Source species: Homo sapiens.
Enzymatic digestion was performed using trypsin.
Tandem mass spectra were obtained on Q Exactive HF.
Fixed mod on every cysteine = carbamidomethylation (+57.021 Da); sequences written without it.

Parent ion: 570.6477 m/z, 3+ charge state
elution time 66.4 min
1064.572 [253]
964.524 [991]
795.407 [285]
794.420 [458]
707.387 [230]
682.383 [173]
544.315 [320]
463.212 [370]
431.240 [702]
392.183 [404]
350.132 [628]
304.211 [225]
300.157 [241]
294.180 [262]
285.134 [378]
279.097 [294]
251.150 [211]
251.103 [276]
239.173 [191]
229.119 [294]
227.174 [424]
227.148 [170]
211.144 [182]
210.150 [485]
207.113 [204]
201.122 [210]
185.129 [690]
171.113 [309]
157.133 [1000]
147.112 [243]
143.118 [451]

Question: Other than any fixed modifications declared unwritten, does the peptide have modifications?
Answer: No, none.

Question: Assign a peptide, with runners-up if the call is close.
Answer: LAYDIAVGLSYLHFK
Confidence: 99%

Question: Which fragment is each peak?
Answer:
int AV-CO	143.12
y1	147.11
a2	157.13
int AV	171.11
b2	185.13
int LS	201.12
int DI	229.12
int SY	251.10
int LH	251.15
int YD	279.10
int HF	285.13
y2	294.18
int DIA	300.16
int AYD	350.13
int YDI	392.18
y3	431.24
b4	463.21
y5	707.39
y6	794.42
y8	964.52